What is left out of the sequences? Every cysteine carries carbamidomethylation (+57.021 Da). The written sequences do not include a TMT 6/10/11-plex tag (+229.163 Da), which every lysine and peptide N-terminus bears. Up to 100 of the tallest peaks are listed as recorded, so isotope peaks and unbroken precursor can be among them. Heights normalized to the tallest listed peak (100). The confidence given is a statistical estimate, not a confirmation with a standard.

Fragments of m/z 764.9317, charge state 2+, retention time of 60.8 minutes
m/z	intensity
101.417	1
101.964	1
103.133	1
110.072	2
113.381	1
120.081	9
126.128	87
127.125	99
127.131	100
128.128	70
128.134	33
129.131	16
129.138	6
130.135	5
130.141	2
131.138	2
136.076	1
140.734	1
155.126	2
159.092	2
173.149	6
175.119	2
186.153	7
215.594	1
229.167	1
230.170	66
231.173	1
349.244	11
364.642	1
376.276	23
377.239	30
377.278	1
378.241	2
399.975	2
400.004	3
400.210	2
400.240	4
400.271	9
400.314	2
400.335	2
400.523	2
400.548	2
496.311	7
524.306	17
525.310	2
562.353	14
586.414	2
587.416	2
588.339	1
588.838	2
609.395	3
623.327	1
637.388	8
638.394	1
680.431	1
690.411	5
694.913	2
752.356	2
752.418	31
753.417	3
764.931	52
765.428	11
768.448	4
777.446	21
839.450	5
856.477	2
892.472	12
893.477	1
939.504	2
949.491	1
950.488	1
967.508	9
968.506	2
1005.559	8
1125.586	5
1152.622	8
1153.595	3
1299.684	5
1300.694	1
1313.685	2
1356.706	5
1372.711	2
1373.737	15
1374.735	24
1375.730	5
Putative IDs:
1. FFIDSQWK [99%]
Modified residues: only the fixed ones
Cleavages seen: 7 of 7
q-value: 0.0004
What each peak is:
127.131	reporter ion
127.125	reporter ion
126.128	reporter ion
128.128	reporter ion
230.170	whole tag
764.931	prec^2
128.134	reporter ion
752.418	b4
377.239	b1
376.276	y1
777.446	y4
524.306	b2
129.131	reporter ion
562.353	y2
892.472	y5
349.244	a1
765.428	prec^2+i
967.508	b6
120.081	immonium F
1152.622	y7
1005.559	y6
637.388	b3
496.311	a2
129.138	reporter ion
690.411	y3
1125.586	a7
839.450	b5
130.135	reporter ion
609.395	a3
753.417	b4+i
1153.595	b7
130.141	reporter ion
159.092	immonium W
131.138	reporter ion
525.310	b2+i
968.506	b6+i
378.241	b1+i
893.477	y5+i
231.173	whole tag+i
949.491	b6-18
638.394	b3+i
377.278	y1+i
950.488	b6-18+i

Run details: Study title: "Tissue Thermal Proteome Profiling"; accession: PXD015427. The sample was obtained from Rattus norvegicus. The digesting enzyme was trypsin. Fragment spectra were generated by HCD and measured on Q Exactive.